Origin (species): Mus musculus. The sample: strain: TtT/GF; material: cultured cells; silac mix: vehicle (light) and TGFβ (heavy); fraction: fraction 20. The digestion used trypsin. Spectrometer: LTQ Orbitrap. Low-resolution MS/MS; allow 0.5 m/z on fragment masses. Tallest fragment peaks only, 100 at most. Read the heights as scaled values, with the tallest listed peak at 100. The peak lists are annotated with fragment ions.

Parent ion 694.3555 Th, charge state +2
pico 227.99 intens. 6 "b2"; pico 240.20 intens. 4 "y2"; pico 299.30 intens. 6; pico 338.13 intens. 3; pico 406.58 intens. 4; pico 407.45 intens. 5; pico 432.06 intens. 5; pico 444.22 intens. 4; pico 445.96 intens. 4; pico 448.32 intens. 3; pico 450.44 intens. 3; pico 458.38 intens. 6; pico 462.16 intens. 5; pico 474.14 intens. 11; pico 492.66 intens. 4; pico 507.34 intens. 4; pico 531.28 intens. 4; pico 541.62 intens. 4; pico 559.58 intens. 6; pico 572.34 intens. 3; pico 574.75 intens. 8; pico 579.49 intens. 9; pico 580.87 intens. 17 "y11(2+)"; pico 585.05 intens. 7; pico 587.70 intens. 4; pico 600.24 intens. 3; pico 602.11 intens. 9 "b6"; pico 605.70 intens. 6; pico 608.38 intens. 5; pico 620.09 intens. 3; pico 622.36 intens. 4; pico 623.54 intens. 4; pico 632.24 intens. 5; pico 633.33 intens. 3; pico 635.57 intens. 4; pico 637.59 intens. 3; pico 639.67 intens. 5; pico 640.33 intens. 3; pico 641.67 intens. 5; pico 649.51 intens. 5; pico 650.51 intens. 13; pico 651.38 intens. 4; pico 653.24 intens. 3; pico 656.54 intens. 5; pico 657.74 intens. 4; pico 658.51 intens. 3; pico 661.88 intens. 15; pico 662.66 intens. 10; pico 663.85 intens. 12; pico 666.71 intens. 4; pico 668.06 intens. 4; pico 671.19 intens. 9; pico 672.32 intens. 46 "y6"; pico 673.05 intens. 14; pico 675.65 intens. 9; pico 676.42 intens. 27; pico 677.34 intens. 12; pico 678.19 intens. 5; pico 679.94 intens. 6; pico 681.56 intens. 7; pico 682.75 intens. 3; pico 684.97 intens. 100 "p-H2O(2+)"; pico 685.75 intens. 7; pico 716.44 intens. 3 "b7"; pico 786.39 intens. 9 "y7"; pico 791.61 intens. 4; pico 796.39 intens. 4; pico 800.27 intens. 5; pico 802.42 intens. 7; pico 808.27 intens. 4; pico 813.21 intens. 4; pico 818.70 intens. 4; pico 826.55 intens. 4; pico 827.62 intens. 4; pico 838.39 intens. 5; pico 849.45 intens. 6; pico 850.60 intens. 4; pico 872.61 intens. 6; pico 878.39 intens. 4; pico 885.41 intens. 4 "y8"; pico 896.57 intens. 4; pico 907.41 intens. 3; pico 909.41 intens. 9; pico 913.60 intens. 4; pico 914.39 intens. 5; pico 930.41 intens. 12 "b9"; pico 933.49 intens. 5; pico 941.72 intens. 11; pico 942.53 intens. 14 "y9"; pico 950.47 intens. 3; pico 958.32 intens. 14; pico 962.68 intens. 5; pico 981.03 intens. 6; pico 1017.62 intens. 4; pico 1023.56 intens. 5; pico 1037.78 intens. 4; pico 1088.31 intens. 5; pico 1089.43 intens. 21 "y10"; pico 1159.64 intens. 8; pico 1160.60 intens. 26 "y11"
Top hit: NLAM(ox)GVNLTSMSK(+6), 99%
Modified residues: oxidation on M4 and a heavy SILAC label on K13; Elemental formula: C50[13C]6H100N16O20S2; Mass error: +1.6 ppm; Share of listed intensity explained: 35%; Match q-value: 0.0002; Observed mass: 1386.696 Da; Order not shown by the fragments: N1-L2, L8-T9, S10-M11, S12-K13